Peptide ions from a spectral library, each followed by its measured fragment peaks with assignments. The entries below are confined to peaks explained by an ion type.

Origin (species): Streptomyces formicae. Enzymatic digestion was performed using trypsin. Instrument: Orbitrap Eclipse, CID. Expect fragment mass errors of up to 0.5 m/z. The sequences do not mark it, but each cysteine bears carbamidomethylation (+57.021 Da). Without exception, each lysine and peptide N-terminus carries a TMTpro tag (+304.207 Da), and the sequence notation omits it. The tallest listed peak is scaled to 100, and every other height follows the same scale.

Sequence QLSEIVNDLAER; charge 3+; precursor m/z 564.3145
304.2	17	y2
357.3	3	y3-H2O
359.1	4	y6^2
375.2	31	y3
376.2	5	y3 iso1
408.7	16	y7^2
433.3	6	b1
438.3	86	b5^2
465.3	15	y8^2
487.8	100	b6^2
488.4	41	y4
544.8	4	b7^2
546.4	22	b2
547.3	4	b2 iso1
602.4	24	b8^2
603.4	22	y5
604.3	5	y5 iso1
615.5	3	b3-H2O
633.4	8	b3
658.9	29	b9^2
694.4	28	b10^2
699.4	5	y6-H2O
700.4	8	y6-NH3
717.4	88	y6
718.4	24	y6 iso1
759.0	7	b11^2
762.5	64	b4
763.4	15	b4 iso1
798.4	4	y7-H2O
799.4	10	y7-NH3
816.5	45	y7
817.4	15	y7 iso1
875.5	33	b5
876.5	9	b5 iso1
929.5	7	y8
930.5	3	y8 iso1
974.6	4	b6
1058.6	3	y9
Match probability: 99%